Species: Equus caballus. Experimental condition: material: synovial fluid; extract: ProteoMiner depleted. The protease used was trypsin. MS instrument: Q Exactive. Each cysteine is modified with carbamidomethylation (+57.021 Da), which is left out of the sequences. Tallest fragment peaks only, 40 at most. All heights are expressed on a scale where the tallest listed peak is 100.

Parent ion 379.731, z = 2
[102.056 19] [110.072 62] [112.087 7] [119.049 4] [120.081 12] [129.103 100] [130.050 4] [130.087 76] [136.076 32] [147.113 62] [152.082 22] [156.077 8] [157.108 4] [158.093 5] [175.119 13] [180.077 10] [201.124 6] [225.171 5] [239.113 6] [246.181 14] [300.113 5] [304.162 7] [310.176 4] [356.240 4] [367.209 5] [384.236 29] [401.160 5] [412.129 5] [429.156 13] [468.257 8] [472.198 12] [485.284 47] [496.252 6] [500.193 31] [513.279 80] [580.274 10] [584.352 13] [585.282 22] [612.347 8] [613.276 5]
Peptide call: RGVAEVK
Match confidence: 80%
Fragment annotation:
  102.056 E immonium
  112.087 R-NH3 immonium
  129.103 y1-H2O
  130.087 y1-NH3
  147.113 y1
  246.181 y2
  356.240 a4
  367.209 b4-NH3
  384.236 b4
  485.284 a5
  496.252 b5-NH3
  513.279 b5
  584.352 a6
  612.347 b6